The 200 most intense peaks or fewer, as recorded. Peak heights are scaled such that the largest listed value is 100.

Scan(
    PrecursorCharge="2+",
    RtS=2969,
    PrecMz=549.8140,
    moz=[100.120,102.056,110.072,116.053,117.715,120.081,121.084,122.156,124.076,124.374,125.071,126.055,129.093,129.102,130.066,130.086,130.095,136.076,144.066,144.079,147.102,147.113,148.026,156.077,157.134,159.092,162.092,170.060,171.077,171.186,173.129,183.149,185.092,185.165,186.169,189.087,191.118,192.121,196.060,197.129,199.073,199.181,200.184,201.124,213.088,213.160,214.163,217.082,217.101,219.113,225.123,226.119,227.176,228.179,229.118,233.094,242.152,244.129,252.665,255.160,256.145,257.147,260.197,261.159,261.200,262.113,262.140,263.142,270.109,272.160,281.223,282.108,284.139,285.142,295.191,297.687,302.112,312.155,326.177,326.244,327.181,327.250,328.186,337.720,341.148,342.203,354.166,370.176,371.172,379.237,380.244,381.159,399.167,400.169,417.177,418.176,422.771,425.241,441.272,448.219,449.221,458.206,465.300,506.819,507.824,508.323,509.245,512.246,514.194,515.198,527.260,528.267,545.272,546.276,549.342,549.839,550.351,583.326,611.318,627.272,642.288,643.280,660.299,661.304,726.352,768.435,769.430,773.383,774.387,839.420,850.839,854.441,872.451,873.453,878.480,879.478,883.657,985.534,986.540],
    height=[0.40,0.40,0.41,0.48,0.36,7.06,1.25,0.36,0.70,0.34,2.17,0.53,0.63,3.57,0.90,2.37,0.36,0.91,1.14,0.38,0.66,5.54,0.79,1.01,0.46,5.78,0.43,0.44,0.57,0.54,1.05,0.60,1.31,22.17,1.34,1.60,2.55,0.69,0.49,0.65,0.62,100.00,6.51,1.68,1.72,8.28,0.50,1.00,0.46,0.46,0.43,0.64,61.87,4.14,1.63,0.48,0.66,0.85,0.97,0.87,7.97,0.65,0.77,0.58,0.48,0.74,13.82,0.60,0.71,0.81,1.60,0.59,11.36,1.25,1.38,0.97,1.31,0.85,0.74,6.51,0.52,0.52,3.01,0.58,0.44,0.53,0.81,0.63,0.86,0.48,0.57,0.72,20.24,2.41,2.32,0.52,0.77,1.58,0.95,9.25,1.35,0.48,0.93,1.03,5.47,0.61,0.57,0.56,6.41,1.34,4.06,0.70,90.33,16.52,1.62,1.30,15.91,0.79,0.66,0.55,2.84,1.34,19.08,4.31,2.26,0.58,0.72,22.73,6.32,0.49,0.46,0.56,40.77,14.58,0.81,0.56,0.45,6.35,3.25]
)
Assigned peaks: y1 147.113, y2 262.140, y3 448.219, y4 545.272, y5 660.299, y6 773.383, y7 872.451, y8 985.534, b2 227.176, b3 326.244, y1-H2O 129.102, y1-NH3 130.086, y2-H2O 244.129, y4-H2O 527.260, y5-H2O 642.288, y7-H2O 854.441, a2 199.181, internal DP-CO 185.092, internal LV-CO 185.165, internal ID-CO 201.124, internal DP 213.088, internal LV 213.160, internal ID 229.118, internal PW-CO 256.145, internal PW 284.139, internal WD 302.112, internal VID 328.186, internal DPW 399.167, internal VIDP 425.241, internal LVID 441.272, internal DPWD 514.194, Imm-W 159.092, internal LV-CO M+1 186.169, a2 M+1 200.184, internal LV M+1 214.163, b2 M+1 228.179, internal PW-CO M+1 257.147, y2 M+1 263.142, internal PW M+1 285.142, b3 M+1 327.250, internal DPW M+1 400.169, y3 M+1 449.221, internal DPWD M+1 515.198, y4-H2O M+1 528.267, y4 M+1 546.276, y5 M+1 661.304, y6 M+1 774.387, y7 M+1 873.453, y8 M+1 986.540
Best candidate: LLVIDPWDK (0.99)
Mods: none | Monoisotopic mass: 1097.6121 Da | Neutral mass: 1097.613 Da | Residues whose order the peaks leave open: none

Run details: Cleaved with trypsin. Tandem mass spectra were obtained on Q Exactive HF by means of HCD fragmentation.